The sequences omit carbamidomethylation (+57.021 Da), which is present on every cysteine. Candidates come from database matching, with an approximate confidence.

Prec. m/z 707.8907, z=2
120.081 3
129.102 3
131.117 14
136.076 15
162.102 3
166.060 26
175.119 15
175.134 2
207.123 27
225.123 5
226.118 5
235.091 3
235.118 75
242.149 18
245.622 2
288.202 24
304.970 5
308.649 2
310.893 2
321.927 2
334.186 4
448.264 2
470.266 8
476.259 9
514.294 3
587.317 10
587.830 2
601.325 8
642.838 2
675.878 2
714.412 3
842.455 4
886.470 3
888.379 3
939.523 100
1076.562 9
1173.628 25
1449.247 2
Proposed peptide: LQPHPQLSPEIR (99%)
Bonds covered: 7 of 11
Source protein: Bystin (Bysl, O54825)
Residues whose order the peaks leave open: L1-Q2, P3-H4, P5-Q6, P9-E10
Explained peaks:
m/z 175.119: y1
m/z 207.123: internal-PH-CO
m/z 225.123: b2-NH3
m/z 226.118: internal-QP
m/z 235.118: internal-PH
m/z 242.149: b2
m/z 288.202: y2
m/z 448.264: a4
m/z 470.266: y8++
m/z 476.259: b4
m/z 514.294: y4
m/z 587.317: y10++
m/z 601.325: y5
m/z 642.838: y11-NH3++
m/z 714.412: y6
m/z 939.523: y8
m/z 1173.628: y10

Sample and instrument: The sample was prepared from Mus musculus. Sample details: material: male germ cells; fraction: fraction 3. Proteins were subjected to digestion with trypsin. Instrument and fragmentation method: Q Exactive HF, HCD.